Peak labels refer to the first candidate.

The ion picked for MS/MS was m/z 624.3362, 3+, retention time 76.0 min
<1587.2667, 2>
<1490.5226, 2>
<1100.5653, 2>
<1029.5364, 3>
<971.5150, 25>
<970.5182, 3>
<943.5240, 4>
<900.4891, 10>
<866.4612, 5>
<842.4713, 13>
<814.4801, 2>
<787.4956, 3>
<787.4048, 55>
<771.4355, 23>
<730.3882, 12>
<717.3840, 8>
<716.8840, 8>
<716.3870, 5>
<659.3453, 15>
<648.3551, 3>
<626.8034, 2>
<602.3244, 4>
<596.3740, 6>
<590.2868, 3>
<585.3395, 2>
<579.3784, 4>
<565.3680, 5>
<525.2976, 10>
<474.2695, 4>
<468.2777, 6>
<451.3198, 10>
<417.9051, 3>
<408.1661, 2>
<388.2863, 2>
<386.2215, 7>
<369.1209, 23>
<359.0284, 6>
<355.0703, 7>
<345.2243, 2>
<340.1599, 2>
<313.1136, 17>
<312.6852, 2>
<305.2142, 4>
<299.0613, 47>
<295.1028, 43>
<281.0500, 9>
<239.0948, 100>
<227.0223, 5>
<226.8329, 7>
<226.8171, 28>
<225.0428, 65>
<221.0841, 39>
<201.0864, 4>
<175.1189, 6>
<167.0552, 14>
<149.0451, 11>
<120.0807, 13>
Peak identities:
- 175.12: y(1)+ +R
- 345.22: y(3)+ +VA
- 474.27: y(4)+ +E
- 602.32: y(5)+ +Q
- 659.35: y(6)+ +G
- 730.39: y(7)+ +A
- 787.40: y(8)+ +G
- 900.49: y(9)+ +I
- 1029.54: y(10)+ +E
- 1100.57: y(11)+ +A
- 468.28: b(1)+ +(+304.21)-Y
- 525.30: b(2)+ +G
- 771.44: b(4)+ +VF
- 842.47: b(5)+ +A
- 971.52: b(6)+ +E
- 596.37: a(3)+
- 814.48: a(5)+
- 943.52: a(6)+
- 120.08: F immonium
- 305.21: tag ion
Call: (+304.21)-YGVFAEIGAGQEVAR - near certain, 99%
Formula: C78[13C]7H132N20[15N]2O25; Calculated monoisotopic mass: 1869.9910 Da; Precursor mass error: -2.2 ppm; Intensity explained: 30%; Protein's organism: Bdellovibrio bacteriovorus; Stretches of unproven order: V3-F4, V13-A14

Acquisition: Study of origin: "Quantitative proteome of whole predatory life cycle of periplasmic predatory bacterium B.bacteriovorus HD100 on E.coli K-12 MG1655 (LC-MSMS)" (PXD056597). The origin of the sample is Bdellovibrio bacteriovorus HD100. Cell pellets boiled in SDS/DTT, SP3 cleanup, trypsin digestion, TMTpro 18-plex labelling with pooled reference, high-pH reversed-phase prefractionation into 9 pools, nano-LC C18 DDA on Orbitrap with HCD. Recorded for this sample: strain: HD100 and K-12 MG1655; material: cell pellet; genotype: wild type; medium: Ca/HEPES buffer. The proteins had been digested by trypsin. Measurements were performed with Orbitrap Fusion Lumos as the instrument.